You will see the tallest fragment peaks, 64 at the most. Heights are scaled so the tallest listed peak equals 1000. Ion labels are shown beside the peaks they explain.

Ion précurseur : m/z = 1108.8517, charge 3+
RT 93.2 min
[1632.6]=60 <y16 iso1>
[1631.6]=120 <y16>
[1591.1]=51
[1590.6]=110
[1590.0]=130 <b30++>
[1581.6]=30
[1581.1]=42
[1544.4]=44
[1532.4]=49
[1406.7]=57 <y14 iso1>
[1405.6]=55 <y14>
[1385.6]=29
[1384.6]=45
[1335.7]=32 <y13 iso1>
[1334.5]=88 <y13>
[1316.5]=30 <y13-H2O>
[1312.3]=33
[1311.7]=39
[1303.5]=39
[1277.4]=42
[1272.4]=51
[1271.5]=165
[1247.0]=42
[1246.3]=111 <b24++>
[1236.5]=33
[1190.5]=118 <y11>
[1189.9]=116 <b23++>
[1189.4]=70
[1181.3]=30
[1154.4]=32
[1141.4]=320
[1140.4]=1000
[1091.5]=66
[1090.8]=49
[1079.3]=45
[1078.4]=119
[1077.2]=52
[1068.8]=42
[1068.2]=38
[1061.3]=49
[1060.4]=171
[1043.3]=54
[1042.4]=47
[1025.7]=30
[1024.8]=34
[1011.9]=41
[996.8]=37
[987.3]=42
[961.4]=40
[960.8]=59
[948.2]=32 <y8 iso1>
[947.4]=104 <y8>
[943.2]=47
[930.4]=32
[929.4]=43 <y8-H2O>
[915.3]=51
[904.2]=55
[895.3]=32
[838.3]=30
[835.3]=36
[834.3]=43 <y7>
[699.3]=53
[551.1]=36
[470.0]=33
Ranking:
1. GYAYSVDHPDEAC(+57.02)DLLIAGSN(+0.98)GALMNTELVK (confidence 0.85)
Modified residues: carbamidomethylation on C13 and deamidation on N21; Elemental formula: C143H222N36O51S2; Intensity explained: 23%; Backbone bonds with an ion: 7 of 30; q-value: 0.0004

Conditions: The sample derives from Rhizobium cf. leguminosarum. Recorded for this sample: material: whole cell lysate; treatment: sulfoquinovose. Proteins were digested with trypsin. The measurements used LTQ Orbitrap Elite as the mass spectrometer and CID for fragmentation. Fragments were measured at unit resolution, so match them within 0.5 m/z.